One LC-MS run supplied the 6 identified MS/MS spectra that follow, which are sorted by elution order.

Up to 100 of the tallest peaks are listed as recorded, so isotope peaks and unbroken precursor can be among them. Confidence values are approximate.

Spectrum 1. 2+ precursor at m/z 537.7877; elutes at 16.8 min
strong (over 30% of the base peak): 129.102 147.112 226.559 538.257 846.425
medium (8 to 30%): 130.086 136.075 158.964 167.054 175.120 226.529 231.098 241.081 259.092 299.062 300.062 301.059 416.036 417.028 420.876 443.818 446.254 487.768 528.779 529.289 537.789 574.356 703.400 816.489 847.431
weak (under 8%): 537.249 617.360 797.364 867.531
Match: EELEKDAIK
Est. probability: 0.99
Not ruled out: none close
Molecular formula: C46H79N11O18 | Neutral mass: 1073.561 Da
Fragment assignments: y1-H2O = 129.102, y1-NH3 = 130.086, y1 = 147.112, a2 = 231.098, b2-H2O = 241.081, b2 = 259.092, y4 = 446.254, precursor-H2O 2+ = 528.779, precursor 2+ = 537.789, y5 = 574.356, y6 = 703.400, b7-H2O = 797.364, y7 = 816.489

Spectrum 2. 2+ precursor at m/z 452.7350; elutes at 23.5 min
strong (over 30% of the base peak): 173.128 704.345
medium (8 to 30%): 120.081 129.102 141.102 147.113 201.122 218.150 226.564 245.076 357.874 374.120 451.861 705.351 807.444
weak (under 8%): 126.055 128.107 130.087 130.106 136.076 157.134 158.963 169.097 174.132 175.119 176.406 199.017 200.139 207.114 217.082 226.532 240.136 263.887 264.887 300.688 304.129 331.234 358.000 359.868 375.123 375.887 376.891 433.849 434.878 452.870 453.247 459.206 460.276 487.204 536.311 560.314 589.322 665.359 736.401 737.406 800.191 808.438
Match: SIDEEIAK
Est. probability: 0.99
Not ruled out: none close
Molecular formula: C38H65N9O16 | Neutral mass: 903.455 Da
Fragment assignments: y1-H2O = 129.102, y1-NH3 = 130.087, y1-H2O isotope = 130.106, y1 = 147.113, a2 = 173.128, a2 isotope = 174.132, y2-H2O = 200.139, b2 = 201.122, internal DE-CO = 217.082, y2 = 218.150, internal DE = 245.076, y3 = 331.234, internal DEE = 374.120, internal DEE isotope = 375.123, y4 = 460.276, internal IDEE = 487.204, y5 = 589.322, y6 = 704.345, y6 isotope = 705.351

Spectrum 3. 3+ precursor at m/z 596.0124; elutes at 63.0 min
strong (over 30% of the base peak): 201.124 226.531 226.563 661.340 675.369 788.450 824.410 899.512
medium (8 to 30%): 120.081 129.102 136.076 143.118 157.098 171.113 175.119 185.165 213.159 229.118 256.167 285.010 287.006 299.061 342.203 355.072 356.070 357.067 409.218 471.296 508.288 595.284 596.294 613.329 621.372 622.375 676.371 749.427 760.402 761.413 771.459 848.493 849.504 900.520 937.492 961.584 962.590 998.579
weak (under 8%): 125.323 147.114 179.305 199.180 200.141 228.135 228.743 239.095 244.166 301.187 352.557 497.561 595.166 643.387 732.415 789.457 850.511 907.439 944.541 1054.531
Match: RPLIYAGAGVLSSSLGPK
Est. probability: 0.99
Not ruled out: none close
Molecular formula: C81H136N22O23 | Neutral mass: 1785.015 Da
Fragment assignments: y1-H2O = 129.102, immonium Y = 136.076, y1 = 147.114, b3-H2O 2+ = 175.119, internal AGV = 228.135, y2 = 244.166, y3 = 301.187, y11 2+ = 508.288, b5 = 643.387, y7 = 675.369, y7 isotope = 676.371, b7 = 771.459, y8 = 788.450, y8 isotope = 789.457, b9 = 899.512, b9 isotope = 900.520, y10 = 944.541, b10 = 998.579
Probable co-eluting peptide: EVIVQIVYAR (2+), giving b2 = 229.118, b3 = 342.203, y3 = 409.218, y5 = 621.372, y6 = 749.427, y8 = 961.584

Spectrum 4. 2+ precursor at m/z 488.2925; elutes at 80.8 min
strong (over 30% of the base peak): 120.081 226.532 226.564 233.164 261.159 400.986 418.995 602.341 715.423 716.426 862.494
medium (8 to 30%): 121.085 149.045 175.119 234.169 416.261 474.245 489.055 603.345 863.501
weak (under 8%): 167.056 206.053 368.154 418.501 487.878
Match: LFIWQLR
Est. probability: 0.99
Not ruled out: none close
Molecular formula: C49H74N12O9 | Neutral mass: 974.570 Da
Fragment assignments: immonium F = 120.081, immonium F isotope = 121.085, y1 = 175.119, a2 = 233.164, a2 isotope = 234.169, b2 = 261.159, y3 = 416.261, y4 = 602.341, y4 isotope = 603.345, y5 = 715.423, y5 isotope = 716.426, y6 = 862.494, y6 isotope = 863.501

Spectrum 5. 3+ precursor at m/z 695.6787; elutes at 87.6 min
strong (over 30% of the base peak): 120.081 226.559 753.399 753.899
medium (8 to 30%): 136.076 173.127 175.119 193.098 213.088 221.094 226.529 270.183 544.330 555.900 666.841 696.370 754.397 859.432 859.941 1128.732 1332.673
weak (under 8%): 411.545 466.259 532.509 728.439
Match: GYFPDPNFEIFVDGGVRR
Est. probability: 0.90
Not ruled out: none close
Molecular formula: C97H137N25O27 | Neutral mass: 2084.014 Da
Fragment assignments: immonium F = 120.081, immonium Y = 136.076, y1 = 175.119, a2 = 193.098, internal PD = 213.088, b2 = 221.094, y5 = 544.330, y13 2+ = 753.399, y13 2+ isotope = 753.899, y13 2+ 2nd isotope = 754.397, y15 2+ = 859.432, y15 2+ isotope = 859.941

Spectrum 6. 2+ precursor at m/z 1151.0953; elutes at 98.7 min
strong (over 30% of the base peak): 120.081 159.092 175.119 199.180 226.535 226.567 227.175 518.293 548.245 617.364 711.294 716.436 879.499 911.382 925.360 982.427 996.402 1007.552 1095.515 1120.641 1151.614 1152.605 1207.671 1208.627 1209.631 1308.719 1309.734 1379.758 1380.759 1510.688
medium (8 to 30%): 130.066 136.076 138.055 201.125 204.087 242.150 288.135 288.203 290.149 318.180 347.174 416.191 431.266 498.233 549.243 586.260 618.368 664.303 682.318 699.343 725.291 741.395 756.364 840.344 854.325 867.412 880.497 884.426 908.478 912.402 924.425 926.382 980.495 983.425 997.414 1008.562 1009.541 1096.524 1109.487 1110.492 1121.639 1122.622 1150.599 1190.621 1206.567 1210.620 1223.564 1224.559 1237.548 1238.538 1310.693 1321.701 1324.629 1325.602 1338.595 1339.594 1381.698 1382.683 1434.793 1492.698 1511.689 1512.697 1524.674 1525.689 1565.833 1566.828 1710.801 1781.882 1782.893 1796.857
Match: LAFQEFMLLPTGASSFTEALK
Est. probability: 0.90
Not ruled out: none close
Molecular formula: C107H165N23O31S | Neutral mass: 2300.176 Da
Fragment assignments: immonium F = 120.081, b7 = 867.412, b8 = 980.495, y12 = 1208.627, y12 isotope = 1209.631, y13 = 1321.701, y14 = 1434.793, y15 = 1565.833, y15 isotope = 1566.828

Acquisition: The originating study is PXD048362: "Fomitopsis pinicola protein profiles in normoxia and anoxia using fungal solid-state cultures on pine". The sample was sourced from Fomitopsis pinicola. The protease used was trypsin. Instrument: Orbitrap Exploris 480.